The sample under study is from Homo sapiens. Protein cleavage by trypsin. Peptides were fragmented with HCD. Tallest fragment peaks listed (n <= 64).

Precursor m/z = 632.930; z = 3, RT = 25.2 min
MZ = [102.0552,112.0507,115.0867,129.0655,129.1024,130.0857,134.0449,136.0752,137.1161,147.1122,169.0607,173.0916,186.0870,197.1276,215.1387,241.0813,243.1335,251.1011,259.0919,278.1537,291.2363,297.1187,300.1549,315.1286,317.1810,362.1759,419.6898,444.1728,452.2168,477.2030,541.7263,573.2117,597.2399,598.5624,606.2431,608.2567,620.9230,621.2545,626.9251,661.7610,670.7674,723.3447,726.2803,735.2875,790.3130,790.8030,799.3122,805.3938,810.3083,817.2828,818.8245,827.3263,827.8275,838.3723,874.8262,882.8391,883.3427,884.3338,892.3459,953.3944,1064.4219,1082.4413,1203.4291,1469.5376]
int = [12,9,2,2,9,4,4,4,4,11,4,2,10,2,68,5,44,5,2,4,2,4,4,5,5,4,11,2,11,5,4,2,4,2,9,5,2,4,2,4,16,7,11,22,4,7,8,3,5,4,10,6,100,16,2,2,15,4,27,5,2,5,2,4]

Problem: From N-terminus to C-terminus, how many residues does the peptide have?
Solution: It has 16 residues.

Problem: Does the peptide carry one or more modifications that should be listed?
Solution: Yes, the peptide has deamidation on N10.

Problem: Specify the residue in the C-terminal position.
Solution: Lysine, K.

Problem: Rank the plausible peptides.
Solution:
1. LEGQEEEEDN[Deamidated]RDSSMK, probability 99%

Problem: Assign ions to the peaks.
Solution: {"147.11": "y1", "278.15": "y2", "452.22": "y4", "723.34": "y6", "362.18": "y6^2", "838.37": "y7", "419.69": "y7^2", "953.39": "y8", "477.20": "y8^2", "1082.44": "y9", "541.73": "y9^2", "606.24": "y10^2", "670.77": "y11^2", "735.29": "y12^2", "799.31": "y13^2", "827.83": "y14^2", "892.35": "y15^2", "243.13": "b2", "300.15": "b3", "129.10": "y1-H2O", "130.09": "y1-NH3", "1064.42": "y9-H2O", "597.24": "y10-H2O^2", "661.76": "y11-H2O^2", "726.28": "y12-H2O^2", "790.31": "y13-H2O^2", "790.80": "y13-NH3^2", "818.82": "y14-H2O^2", "883.34": "y15-H2O^2", "215.14": "a2", "626.93": "p-H2O^3", "186.09": "internal GQ", "241.08": "internal EE-H2O", "259.09": "internal EE", "297.12": "internal EGQ-H2O", "315.13": "internal EGQ", "444.17": "internal EGQE", "102.06": "immonium E"}

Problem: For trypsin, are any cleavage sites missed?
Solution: The peptide has 1, after R11.